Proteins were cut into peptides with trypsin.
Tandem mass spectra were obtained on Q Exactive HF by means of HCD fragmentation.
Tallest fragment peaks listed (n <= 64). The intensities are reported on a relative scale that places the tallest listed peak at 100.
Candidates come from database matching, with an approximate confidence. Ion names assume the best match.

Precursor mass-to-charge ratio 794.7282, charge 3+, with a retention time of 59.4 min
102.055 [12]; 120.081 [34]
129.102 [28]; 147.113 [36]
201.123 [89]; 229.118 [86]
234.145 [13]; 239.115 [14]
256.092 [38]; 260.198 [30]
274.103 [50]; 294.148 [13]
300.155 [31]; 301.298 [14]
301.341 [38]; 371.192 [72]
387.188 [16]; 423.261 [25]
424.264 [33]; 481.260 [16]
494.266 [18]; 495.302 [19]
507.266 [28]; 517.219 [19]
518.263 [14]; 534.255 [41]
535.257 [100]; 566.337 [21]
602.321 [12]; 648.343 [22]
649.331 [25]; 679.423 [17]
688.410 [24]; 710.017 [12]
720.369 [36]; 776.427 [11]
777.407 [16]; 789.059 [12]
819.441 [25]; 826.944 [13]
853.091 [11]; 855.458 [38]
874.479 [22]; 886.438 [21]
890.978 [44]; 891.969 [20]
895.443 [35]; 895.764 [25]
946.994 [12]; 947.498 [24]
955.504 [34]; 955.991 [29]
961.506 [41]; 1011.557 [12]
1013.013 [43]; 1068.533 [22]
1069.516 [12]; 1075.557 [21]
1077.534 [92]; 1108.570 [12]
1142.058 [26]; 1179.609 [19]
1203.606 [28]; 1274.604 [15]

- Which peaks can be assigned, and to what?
  147.113	y1
688.410	y6
874.479	y8
961.506	y9
481.260	y9 2+
1108.570	y10
1179.609	y11
826.944	y15 2+
855.458	y16 2+
890.978	y17 2+
955.504	y18 2+
1013.013	y19 2+
1077.534	y20 2+
1142.058	y21 2+
229.118	b2
1274.604	b12
129.102	y1-H2O
946.994	y18-NH3 2+
1068.533	y20-H2O 2+
201.123	a2
789.059	precursor-NH3 3+
102.055	immonium E
120.081	immonium F

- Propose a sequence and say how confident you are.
  VEEDEAGGRFIAFSGEGQSLRK
Chance of being right: 99%
Other contenders: n/a
Further peaks fit a co-eluting peptide: DSAIQQQVANLQM[Oxidation]K (2+), giving b3 274.103, y2 294.148, b4 387.188, y5 649.331, y6 720.369, y7 819.441, y8 947.498, y9 1075.557